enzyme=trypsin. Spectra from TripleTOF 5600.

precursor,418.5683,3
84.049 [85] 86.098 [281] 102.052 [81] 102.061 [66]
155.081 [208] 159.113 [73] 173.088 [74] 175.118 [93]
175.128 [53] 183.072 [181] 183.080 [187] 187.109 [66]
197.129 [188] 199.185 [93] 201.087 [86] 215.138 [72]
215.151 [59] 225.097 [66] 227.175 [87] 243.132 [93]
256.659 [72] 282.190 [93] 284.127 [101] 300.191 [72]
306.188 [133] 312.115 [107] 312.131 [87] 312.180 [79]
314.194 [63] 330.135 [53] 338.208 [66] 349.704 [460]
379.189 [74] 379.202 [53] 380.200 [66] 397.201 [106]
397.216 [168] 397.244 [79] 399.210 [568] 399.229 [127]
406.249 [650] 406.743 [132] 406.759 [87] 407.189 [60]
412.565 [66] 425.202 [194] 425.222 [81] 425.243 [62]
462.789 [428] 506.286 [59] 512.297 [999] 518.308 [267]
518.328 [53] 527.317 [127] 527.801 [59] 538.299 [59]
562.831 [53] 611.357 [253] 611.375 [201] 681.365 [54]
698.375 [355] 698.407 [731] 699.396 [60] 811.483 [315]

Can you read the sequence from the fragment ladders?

At charge 3+, a precursor m/z of 418.5683 gives a neutral mass of 1252.683 Da.

The y series goes from the C-terminus, and its starting value is water plus a proton (19.018):
y1 175.118: +156.100 = R
y2 312.180: +137.062 = H
y3 399.210: +87.030 = S
y4 512.297: +113.087 = L/I
y5 611.357: +99.060 = V
y6 698.407: +87.050 = S
y7 811.483: +113.076 = L/I
What is left from the last y ion to MH+: 442.21 = a gap of unknown composition

b series, N-terminal residue first, counted from a proton (1.007):
b2 201.087: +200.080 = perhaps A + E (order unknown)
b3 330.135: +129.048 = E

From b 330.135, y 811.483 and the neutral mass: 113.08 = L/I

Combined: [gap 200.080]ELLSVLSHR. These steps give only the mass of each gap. Mass does not tell L from I, so L stands for either.

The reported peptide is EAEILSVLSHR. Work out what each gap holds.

200.080 Da is EA, whose residues add up to 200.080.
The whole peptide comes to 1252.678 Da, against 1252.683 measured.

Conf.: 99%
Labelled peaks: 512.297 y4, 698.407 y6, 406.249 y7++, 399.210 y3, 349.704 y6++, 462.789 y8++, 811.483 y7, 86.098 imm. L/I, 518.308 y9-H2O++, 611.357 y5, 425.202 b4-H2O, 183.080 b2-H2O, 306.188 y5++, 527.317 y9++, 312.115 b3-H2O, 175.118 y1, 227.175 int IL, 201.087 b2, 312.180 y2, 397.244 y7-H2O++, 159.113 int SV-CO, 187.109 int SV, 412.565 p-H2O+++, 538.299 b5-H2O, 681.365 y6-NH3, 562.831 y10++, 330.135 b3